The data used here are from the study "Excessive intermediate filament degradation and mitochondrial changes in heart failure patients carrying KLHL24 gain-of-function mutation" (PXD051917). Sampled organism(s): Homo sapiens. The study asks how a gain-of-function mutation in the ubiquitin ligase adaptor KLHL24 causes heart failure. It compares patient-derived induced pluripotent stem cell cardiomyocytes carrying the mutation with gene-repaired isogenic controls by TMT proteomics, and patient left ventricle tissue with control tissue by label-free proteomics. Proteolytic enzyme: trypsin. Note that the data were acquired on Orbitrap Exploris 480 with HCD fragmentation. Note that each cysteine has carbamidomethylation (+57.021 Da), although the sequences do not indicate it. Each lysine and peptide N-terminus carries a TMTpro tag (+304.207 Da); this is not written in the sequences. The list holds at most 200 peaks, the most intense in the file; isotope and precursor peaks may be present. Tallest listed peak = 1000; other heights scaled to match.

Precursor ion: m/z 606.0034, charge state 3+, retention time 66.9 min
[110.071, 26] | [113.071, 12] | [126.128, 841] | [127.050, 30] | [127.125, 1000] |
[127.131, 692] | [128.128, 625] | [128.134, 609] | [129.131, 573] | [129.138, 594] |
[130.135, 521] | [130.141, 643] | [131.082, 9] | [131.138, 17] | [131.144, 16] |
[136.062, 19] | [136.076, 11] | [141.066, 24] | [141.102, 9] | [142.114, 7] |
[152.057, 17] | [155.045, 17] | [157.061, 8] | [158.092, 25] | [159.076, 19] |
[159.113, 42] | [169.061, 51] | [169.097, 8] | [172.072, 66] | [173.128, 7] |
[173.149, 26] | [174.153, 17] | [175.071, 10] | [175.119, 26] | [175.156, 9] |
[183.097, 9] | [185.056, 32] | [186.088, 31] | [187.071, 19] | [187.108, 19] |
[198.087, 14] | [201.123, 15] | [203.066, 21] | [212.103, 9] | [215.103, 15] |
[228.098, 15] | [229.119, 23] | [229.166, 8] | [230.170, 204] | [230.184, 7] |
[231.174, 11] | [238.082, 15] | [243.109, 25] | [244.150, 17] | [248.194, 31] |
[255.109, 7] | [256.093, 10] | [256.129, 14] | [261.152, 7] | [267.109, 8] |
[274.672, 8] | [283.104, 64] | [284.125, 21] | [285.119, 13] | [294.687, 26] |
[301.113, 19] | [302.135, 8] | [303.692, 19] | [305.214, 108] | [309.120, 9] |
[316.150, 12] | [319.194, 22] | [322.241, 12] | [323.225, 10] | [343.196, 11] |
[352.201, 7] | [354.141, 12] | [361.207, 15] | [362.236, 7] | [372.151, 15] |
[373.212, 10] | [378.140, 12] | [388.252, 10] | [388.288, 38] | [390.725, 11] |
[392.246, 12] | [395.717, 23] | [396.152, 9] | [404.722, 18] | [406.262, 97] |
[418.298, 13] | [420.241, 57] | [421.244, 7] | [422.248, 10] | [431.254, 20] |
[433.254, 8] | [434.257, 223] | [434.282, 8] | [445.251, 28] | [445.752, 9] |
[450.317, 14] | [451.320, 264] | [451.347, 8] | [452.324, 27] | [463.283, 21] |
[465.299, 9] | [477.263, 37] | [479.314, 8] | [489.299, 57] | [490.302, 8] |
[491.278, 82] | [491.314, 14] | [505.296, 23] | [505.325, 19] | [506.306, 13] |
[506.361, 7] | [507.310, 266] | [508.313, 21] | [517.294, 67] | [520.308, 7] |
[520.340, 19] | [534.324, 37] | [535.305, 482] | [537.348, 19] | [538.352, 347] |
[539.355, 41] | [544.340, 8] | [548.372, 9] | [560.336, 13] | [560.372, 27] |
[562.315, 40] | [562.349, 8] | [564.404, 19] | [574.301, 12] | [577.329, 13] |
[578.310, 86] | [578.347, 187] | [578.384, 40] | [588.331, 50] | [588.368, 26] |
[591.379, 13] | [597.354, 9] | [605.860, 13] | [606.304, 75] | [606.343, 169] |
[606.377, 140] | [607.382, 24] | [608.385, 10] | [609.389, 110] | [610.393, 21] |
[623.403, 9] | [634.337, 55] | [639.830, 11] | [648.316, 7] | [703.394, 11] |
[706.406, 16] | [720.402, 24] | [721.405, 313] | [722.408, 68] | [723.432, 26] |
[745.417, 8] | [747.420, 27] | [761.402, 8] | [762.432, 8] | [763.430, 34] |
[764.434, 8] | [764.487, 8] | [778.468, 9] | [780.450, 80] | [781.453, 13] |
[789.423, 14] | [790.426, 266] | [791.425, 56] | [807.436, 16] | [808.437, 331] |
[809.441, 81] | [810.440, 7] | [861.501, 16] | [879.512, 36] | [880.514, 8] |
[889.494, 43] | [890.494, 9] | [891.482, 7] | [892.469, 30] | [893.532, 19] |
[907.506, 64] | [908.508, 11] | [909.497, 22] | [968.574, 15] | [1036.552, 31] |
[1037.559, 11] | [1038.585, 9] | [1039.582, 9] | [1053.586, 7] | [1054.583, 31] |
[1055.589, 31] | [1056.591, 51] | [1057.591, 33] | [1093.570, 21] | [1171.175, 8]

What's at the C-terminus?
Lysine (K).

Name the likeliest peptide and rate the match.
TTVDSVEGNASK (confidence 99%)

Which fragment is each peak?
126.128 reporter ion, 127.125 reporter ion, 127.131 reporter ion, 128.128 reporter ion, 128.134 reporter ion, 129.131 reporter ion, 129.138 reporter ion, 130.135 reporter ion, 130.141 reporter ion, 131.082 int. AS-28, 131.138 reporter ion, 131.144 reporter ion, 141.066 int. AS-18, 158.092 int. NA-28, 159.076 int. AS, 159.113 int. SV-28, 169.061 int. EG-18, 169.097 int. SV-18, 172.072 int. GN, 173.128 int. TV-28, 175.071 int. DS-28, 185.056 int. DS-18, 186.088 int. NA, 187.071 int. EG, 187.108 int. SV, 201.123 int. TV, 203.066 int. DS, 215.103 int. VD, 229.119 int. VE, 243.109 int. GNA, 283.104 int. EGN-18, 284.125 int. VDS-18, 301.113 int. EGN, 302.135 int. VDS, 305.214 intact tag, 316.150 int. TVD, 372.151 int. EGNA, 406.262 b1, 451.320 y1, 452.324 y1+i, 479.314 a2, 489.299 b2-18, 490.302 b2-18+i, 507.310 b2, 508.313 b2+i, 520.340 y2-18, 538.352 y2, 539.355 y2+i, 578.384 a3, 588.368 b3-18, 591.379 y3-18, 609.389 y3, 610.393 y3+i, 703.394 b4-18, 706.406 y4-17, 721.405 b4, 722.408 b4+i, 723.432 y4, 763.430 y5-17, 764.434 y5-17+i, 780.450 y5, 781.453 y5+i, 790.426 b5-18, 791.425 b5-18+i, 808.437 b5, 809.441 b5+i, 810.440 b5+2i, 879.512 a6, 880.514 a6+i, 889.494 b6-18, 890.494 b6-18+i, 891.482 y6-18, 892.469 y6-17, 907.506 b6, 908.508 b6+i, 909.497 y6, 1036.552 b7, 1037.559 b7+i, 1093.570 b8

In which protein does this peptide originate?
Girdin (CCDC88A, Q3V6T2), residues 481 to 492.